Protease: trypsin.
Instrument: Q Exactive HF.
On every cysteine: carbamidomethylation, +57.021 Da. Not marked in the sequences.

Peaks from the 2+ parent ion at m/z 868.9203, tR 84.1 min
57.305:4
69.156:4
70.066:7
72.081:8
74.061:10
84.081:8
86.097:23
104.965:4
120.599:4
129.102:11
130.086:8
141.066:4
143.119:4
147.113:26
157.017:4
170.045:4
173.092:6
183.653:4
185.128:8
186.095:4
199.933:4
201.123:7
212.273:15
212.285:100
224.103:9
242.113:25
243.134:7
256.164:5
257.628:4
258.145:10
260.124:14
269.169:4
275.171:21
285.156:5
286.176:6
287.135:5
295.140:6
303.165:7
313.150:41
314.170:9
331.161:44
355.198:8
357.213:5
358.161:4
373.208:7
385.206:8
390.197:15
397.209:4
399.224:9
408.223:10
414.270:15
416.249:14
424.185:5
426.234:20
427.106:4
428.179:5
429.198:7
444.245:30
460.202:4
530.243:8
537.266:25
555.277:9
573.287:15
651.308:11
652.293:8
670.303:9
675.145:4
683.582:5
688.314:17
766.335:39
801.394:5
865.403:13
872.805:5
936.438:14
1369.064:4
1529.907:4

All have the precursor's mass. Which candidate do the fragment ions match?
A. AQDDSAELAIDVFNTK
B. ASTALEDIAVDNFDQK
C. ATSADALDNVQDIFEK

B, ASTALEDIAVDNFDQK. Looking at matched b and y ions, we get 1 for A, 14 for B and 4 for C.

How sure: 99%
Explained peaks:
- 331.161: b4
- 313.150: b4-H2O
- 766.335: y6
- 444.245: b5
- 147.113: y1
- 242.113: b3-H2O
- 537.266: y4
- 86.097: Imm-L/I
- 275.171: y2
- 426.234: b5-H2O
- 688.314: b7
- 390.197: y3
- 573.287: b6
- 260.124: b3
- 416.249: a5
- 936.438: y8
- 865.403: y7
- 129.102: y1-H2O
- 651.308: y5
- 258.145: y2-NH3
- 74.061: Imm-T
- 399.224: int. DIAV
- 555.277: b6-H2O
- 314.170: int. ALE
- 670.303: b7-H2O
- 72.081: Imm-V
- 185.128: int. AL
- 130.086: y1-NH3
- 84.081: Imm-K-NH3
- 243.134: int. LE
- 303.165: a4
- 373.208: int. STAL
- 429.198: int. ALED
- 286.176: int. TAL
- 173.092: int. TA
- 801.394: b8
- 358.161: int. LED
- 141.066: b2-H2O